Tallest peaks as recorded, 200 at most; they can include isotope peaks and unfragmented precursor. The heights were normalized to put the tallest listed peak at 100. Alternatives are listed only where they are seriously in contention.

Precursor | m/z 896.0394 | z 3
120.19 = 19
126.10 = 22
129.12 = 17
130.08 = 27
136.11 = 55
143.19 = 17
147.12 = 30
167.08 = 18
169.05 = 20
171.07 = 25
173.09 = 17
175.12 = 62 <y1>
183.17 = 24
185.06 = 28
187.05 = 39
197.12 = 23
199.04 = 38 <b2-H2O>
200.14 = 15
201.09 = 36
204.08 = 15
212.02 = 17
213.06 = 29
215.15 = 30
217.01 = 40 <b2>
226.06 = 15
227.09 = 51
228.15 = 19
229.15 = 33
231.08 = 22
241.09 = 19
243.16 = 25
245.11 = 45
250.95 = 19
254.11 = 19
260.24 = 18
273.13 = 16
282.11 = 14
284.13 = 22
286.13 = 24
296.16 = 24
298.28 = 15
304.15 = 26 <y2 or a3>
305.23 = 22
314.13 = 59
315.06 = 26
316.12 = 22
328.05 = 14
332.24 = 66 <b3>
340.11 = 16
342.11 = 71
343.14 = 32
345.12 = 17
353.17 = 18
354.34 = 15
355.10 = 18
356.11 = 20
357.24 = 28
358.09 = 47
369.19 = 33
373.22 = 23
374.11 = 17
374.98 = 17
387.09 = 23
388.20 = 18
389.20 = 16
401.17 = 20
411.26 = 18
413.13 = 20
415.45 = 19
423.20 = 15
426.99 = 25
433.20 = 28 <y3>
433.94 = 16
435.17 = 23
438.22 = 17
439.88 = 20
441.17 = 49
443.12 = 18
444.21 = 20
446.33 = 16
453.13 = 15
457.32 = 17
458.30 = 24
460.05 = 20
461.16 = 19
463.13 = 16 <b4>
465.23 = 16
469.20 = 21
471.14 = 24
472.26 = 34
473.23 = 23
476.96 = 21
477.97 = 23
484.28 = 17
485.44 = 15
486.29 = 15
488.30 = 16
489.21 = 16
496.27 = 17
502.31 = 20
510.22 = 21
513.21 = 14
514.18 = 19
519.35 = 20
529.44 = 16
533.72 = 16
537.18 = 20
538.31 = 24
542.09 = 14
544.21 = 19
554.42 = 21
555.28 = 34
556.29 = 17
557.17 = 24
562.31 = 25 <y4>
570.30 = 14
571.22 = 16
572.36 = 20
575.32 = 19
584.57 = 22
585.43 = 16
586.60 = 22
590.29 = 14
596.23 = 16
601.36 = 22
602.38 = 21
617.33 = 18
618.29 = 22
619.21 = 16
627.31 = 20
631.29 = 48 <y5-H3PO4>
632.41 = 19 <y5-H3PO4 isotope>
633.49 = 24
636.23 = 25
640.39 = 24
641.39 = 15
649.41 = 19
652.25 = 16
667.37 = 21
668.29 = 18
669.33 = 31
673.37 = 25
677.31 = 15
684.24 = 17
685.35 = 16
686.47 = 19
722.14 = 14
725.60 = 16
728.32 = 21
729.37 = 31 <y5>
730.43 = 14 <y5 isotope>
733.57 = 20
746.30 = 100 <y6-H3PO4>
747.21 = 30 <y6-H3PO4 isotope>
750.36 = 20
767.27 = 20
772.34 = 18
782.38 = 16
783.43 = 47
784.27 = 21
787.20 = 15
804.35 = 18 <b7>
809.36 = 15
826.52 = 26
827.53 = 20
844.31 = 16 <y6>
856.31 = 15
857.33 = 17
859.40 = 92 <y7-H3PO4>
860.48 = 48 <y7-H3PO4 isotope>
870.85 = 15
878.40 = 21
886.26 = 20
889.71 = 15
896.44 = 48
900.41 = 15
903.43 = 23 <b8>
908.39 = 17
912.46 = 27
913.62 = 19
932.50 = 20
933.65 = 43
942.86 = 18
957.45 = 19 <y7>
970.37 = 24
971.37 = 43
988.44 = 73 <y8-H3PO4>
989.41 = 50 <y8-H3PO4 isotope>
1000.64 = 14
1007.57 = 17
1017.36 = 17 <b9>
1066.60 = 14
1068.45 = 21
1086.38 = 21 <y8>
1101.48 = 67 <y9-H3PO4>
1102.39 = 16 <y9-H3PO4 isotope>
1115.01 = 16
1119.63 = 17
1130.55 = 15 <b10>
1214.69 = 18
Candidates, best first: {"ESDMPDEVNIDELLELDS(+79.97)EEER": "99%"}
Modifications: phosphorylation on S18 | Theoretical neutral mass: 2685.0888 Da | Precursor mass error: +2.8 ppm | Share of listed intensity explained: 21% | Order taken from the database: E1-S2, P5-E7, D11-L14

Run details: Organism of origin: Mus musculus. Instrument used: Orbitrap Fusion Lumos. Fragment m/z values are accurate only to about 0.5.